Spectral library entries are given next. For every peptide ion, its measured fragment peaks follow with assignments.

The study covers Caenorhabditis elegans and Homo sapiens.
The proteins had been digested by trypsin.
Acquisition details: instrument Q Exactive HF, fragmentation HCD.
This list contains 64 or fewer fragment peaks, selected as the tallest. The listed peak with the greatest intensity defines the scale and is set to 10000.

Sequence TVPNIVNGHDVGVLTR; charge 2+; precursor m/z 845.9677
pic 120.081 / 2546
pic 129.102 / 2346
pic 130.087 / 1576
pic 136.076 / 2242
pic 141.102 / 784
pic 147.113 / 2485
pic 169.097 / 709
pic 173.129 / 4341 (a2)
pic 175.119 / 2737 (y1)
pic 181.097 / 1411
pic 200.139 / 835 (internal NI-CO)
pic 201.123 / 2151 (b2)
pic 212.103 / 8618 (internal PN)
pic 213.086 / 1148
pic 215.139 / 873 (internal LT)
pic 216.098 / 863
pic 228.134 / 1215 (internal NI)
pic 242.150 / 723
pic 243.134 / 928
pic 245.096 / 3110
pic 272.171 / 892
pic 276.161 / 921
pic 278.113 / 1483
pic 285.134 / 1595
pic 296.124 / 1185
pic 297.193 / 1342
pic 325.187 / 7041 (internal PNI)
pic 342.112 / 1183
pic 360.122 / 1837
pic 377.201 / 732
pic 386.134 / 689
pic 389.249 / 776 (y3)
pic 396.260 / 794
pic 423.225 / 718
pic 424.255 / 1130 (internal VPNI)
pic 431.193 / 717
pic 459.188 / 1118
pic 495.193 / 1155
pic 523.185 / 2052
pic 545.339 / 1201 (y5)
pic 583.817 / 843 (y11 2+)
pic 584.814 / 2242
pic 585.307 / 1100
pic 640.367 / 1246 (y12 2+)
pic 644.411 / 2800 (y6)
pic 697.382 / 1199 (y13 2+)
pic 700.359 / 832
pic 736.900 / 739 (y14-H2O 2+)
pic 737.396 / 2844 (y14-NH3 2+)
pic 745.907 / 10000 (y14 2+)
pic 759.436 / 1426 (y7)
pic 792.416 / 847
pic 896.503 / 1499 (y8)
pic 953.521 / 3064 (y9)
pic 1050.519 / 717
pic 1067.562 / 5903 (y10)
pic 1071.569 / 1603
pic 1166.627 / 4463 (y11)
pic 1167.615 / 1105
pic 1168.622 / 5972
pic 1176.598 / 851
pic 1279.712 / 713 (y12)
pic 1331.675 / 701
pic 1490.811 / 2224 (y14)
Confidence: 99%

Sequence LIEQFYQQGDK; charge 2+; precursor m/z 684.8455
pic 101.072 / 667 (immonium Q)
pic 102.056 / 437 (immonium E)
pic 110.072 / 299
pic 120.081 / 1635 (immonium F)
pic 129.066 / 544
pic 129.103 / 781 (y1-H2O)
pic 130.087 / 272 (y1-NH3)
pic 136.076 / 1179 (immonium Y)
pic 147.077 / 482
pic 147.113 / 833 (y1)
pic 157.134 / 272
pic 185.129 / 355
pic 199.181 / 10000 (a2)
pic 212.103 / 230
pic 215.139 / 276 (internal IE-CO)
pic 227.176 / 3513 (b2)
pic 240.098 / 1641 (internal EQ-H2O)
pic 241.081 / 240
pic 243.133 / 446 (internal IE)
pic 244.165 / 993
pic 257.124 / 339 (internal QQ)
pic 258.108 / 1055 (internal EQ)
pic 262.140 / 294 (y2)
pic 276.135 / 200 (internal QF)
pic 283.143 / 466 (internal FY-CO)
pic 292.130 / 576 (internal YQ)
pic 301.115 / 275 (internal QGD)
pic 311.139 / 283 (internal FY)
pic 319.161 / 1176 (y3)
pic 356.217 / 515 (b3)
pic 359.171 / 292
pic 371.194 / 291 (internal IEQ)
pic 387.165 / 1302 (internal EQF-H2O)
pic 405.176 / 469 (internal EQF)
pic 411.156 / 200
pic 420.187 / 264 (internal YQQ)
pic 422.173 / 202
pic 429.216 / 490
pic 430.190 / 994 (y4-NH3)
pic 439.197 / 499 (internal QFY)
pic 447.221 / 1630 (y4)
pic 492.270 / 281
pic 498.231 / 500 (y8-H2O 2+)
pic 522.238 / 185
pic 540.243 / 269
pic 550.230 / 358
pic 557.271 / 620 (y5-H2O)
pic 558.252 / 1301 (y5-NH3)
pic 567.259 / 328 (internal QFYQ)
pic 568.244 / 182 (internal EQFY)
pic 575.283 / 1137 (y5)
pic 661.576 / 187
pic 703.310 / 267
pic 738.343 / 2595 (y6)
pic 739.336 / 298
pic 846.468 / 204
pic 885.412 / 2546 (y7)
pic 995.468 / 280 (y8-H2O)
pic 996.442 / 845 (y8-NH3)
pic 1013.464 / 862 (y8)
pic 1107.474 / 327
pic 1124.504 / 663 (y9-H2O)
pic 1125.485 / 330 (y9-NH3)
pic 1142.511 / 2683 (y9)
Confidence: 99%

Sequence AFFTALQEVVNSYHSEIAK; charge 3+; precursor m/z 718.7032
pic 157.134 / 698 (internal AL-CO)
pic 159.092 / 817
pic 173.092 / 1309 (internal TA)
pic 176.107 / 1129
pic 185.128 / 784 (internal AL)
pic 191.118 / 10000 (a2)
pic 201.123 / 855 (y2-NH3)
pic 218.150 / 1796 (y2)
pic 219.113 / 5405 (b2)
pic 221.129 / 1479 (internal FT-CO)
pic 225.124 / 494
pic 226.119 / 463
pic 230.112 / 492 (internal QE-CO)
pic 231.113 / 2656 (internal FT-H2O)
pic 240.098 / 526 (internal QE-H2O)
pic 242.150 / 2264 (internal LQ)
pic 249.123 / 1610 (internal FT)
pic 258.108 / 1831 (internal QE)
pic 267.149 / 816
pic 286.175 / 669 (internal TAL)
pic 302.150 / 2991 (internal FTA-H2O)
pic 312.154 / 612
pic 313.189 / 853 (internal ALQ)
pic 320.160 / 1267 (internal FTA)
pic 331.234 / 789 (y3)
pic 340.150 / 540
pic 343.234 / 510
pic 357.176 / 1031 (internal QEV)
pic 366.182 / 882 (b3)
pic 371.191 / 1322 (internal LQE)
pic 373.190 / 611
pic 378.182 / 643
pic 414.235 / 515 (internal TALQ)
pic 439.225 / 470
pic 442.223 / 649
pic 449.219 / 1003 (b4-H2O)
pic 460.275 / 547 (y4)
pic 467.227 / 833 (b4)
pic 520.253 / 615 (b5-H2O)
pic 524.756 / 496 (y9 2+)
pic 538.266 / 585 (b5)
pic 543.276 / 534
pic 547.310 / 1724 (y5)
pic 574.290 / 534 (y10 2+)
pic 684.368 / 2380 (y6)
pic 743.371 / 1093 (y13-H2O 2+)
pic 743.865 / 1454 (y13-NH3 2+)
pic 752.378 / 501 (y13 2+)
pic 817.344 / 491
pic 831.364 / 520
pic 847.428 / 1008 (y7)
pic 854.500 / 701
pic 916.434 / 496
pic 930.434 / 570
pic 934.463 / 1464 (y8)
pic 1031.483 / 477 (y9-NH3)
pic 1048.508 / 3276 (y9)
pic 1147.576 / 3638 (y10)
pic 1158.540 / 703
pic 1246.644 / 1787 (y11)
pic 1357.660 / 679
pic 1375.686 / 1824 (y12)
pic 1486.720 / 600 (y13-NH3)
pic 1503.753 / 514 (y13)
Confidence: 99%

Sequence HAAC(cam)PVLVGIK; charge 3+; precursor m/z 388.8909
pic 84.045 / 952
pic 84.081 / 3032 (immonium K-NH3)
pic 86.097 / 10000 (immonium L/I)
pic 100.076 / 549
pic 101.071 / 717
pic 102.055 / 864
pic 102.092 / 740
pic 110.072 / 2979 (immonium H)
pic 116.017 / 1226
pic 116.071 / 594
pic 120.081 / 3145
pic 123.117 / 991
pic 128.082 / 638
pic 129.103 / 3804 (y1-H2O)
pic 130.087 / 2998 (y1-NH3)
pic 136.076 / 1464
pic 141.102 / 644
pic 143.118 / 961
pic 147.113 / 5312 (y1)
pic 157.134 / 1221
pic 158.093 / 569
pic 159.078 / 561
pic 166.062 / 1136
pic 169.098 / 552
pic 169.134 / 2042
pic 171.113 / 598
pic 175.119 / 2935
pic 185.129 / 737
pic 185.165 / 996
pic 187.108 / 1014
pic 197.128 / 835
pic 201.124 / 1131
pic 203.102 / 689
pic 209.105 / 1588 (b2)
pic 213.160 / 999
pic 215.139 / 696
pic 220.108 / 660
pic 220.589 / 646 (b4 2+)
pic 226.156 / 539
pic 231.096 / 602
pic 237.135 / 1997
pic 244.166 / 3035
pic 246.157 / 642
pic 260.197 / 1260 (y2)
pic 262.130 / 878 (b3-H2O)
pic 270.181 / 1625 (internal LVG)
pic 280.140 / 887 (b3)
pic 297.168 / 1157
pic 304.652 / 1390
pic 317.218 / 1969 (y3)
pic 322.541 / 790
pic 339.719 / 1881
pic 345.224 / 676
pic 349.163 / 864
pic 355.274 / 534
pic 371.237 / 570
pic 412.176 / 757 (a4)
pic 416.288 / 1252 (y4)
pic 421.256 / 551
pic 435.275 / 656
pic 440.171 / 5469 (b4)
pic 529.372 / 1974 (y5)
pic 541.373 / 703
pic 636.291 / 529 (b6)
Confidence: 99%